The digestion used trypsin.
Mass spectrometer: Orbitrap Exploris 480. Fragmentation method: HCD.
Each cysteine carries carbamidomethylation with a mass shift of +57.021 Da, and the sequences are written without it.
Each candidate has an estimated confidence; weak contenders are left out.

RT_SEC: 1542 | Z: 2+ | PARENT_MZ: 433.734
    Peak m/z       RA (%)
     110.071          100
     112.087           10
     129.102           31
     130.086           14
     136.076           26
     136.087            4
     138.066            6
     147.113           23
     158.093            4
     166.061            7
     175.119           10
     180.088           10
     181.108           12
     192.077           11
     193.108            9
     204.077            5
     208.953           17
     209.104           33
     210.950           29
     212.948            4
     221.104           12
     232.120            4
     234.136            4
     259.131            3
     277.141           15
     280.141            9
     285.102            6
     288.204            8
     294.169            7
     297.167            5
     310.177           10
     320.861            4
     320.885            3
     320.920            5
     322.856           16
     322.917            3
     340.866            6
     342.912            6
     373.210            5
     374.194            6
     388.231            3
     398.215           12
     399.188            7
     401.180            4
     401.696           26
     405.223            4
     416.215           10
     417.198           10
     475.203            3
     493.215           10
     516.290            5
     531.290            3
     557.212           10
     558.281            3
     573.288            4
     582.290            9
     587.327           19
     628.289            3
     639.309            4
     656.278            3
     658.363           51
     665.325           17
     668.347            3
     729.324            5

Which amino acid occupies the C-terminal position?
R, arginine.

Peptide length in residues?
9 residues long.

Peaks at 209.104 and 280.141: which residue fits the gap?
The observed gap, 71.037, agrees with the residue mass of alanine (A), 71.037.

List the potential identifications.
1. AHAAQVGGR, probability 99%

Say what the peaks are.
110.07 [Imm-H], 112.09 [Imm-R-NH3], 158.09 [y1-NH3], 175.12 [y1], 181.11 [a2], 209.10 [b2], 280.14 [b3], 294.17 [y6++], 388.23 [y4], 398.22 [y8++], 516.29 [y5], 587.33 [y6], 658.36 [y7]

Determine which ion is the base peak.
The ion at m/z 110.071 is Imm-H, corresponding to the immonium ion of histidine.

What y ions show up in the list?
y1, y4, y5, y6, y7 and y8.

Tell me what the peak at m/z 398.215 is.
m/z 398.215 is due to y8++, that is, the last 8 residues (HAAQVGGR), charge 2+.

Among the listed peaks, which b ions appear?
b2 and b3.